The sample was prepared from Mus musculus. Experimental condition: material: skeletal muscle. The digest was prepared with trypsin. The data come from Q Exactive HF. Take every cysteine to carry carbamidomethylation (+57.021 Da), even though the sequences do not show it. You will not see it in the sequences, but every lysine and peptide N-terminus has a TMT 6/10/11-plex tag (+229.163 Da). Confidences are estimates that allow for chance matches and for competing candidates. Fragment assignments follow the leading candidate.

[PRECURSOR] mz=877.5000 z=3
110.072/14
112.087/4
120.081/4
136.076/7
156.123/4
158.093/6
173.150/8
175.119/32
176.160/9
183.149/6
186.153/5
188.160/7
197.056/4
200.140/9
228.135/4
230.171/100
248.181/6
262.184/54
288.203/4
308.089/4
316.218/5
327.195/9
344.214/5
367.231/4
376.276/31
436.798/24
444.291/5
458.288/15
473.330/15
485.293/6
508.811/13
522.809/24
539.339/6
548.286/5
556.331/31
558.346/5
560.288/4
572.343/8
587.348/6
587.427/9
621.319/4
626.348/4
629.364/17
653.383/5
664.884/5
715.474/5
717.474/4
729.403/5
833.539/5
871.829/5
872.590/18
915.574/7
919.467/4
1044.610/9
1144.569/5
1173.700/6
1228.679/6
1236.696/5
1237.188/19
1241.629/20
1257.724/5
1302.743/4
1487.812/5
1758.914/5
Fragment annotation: 175.119 y1 +R; 288.203 y2 +L; 872.590 y5 +KLN; 436.798 y5(2+); 1173.700 y7 +WD; 587.348 y7(2+); 1302.743 y8 +E; 1487.812 y10 +NA; 587.427 b1 +K; 915.574 b4 +QAE; 458.288 b4(2+); 1044.610 b5 +E; 522.809 b5(2+); 572.343 b6(2+) +V; 1257.724 b7 +N; 629.364 b7(2+); 664.884 b8(2+) +A; 729.403 b9(2+) +E; 1758.914 b11 +WD; 1228.679 b15(2+); 158.093 y1-NH3; 871.829 precursor-NH3(3+); 112.087 immonium R-NH3; 230.171 whole tag
Proposed sequence: KQAEEVNAEWDKLNLR
Est. probability: 99%
Calculated mass: 2629.4796 Da
Share of listed intensity explained: 47%
Cleavages seen: 10 of 15
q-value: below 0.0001
Taxon: Mus musculus
Residues the ladder does not order: Q2-E4, W10-D11, K12-N14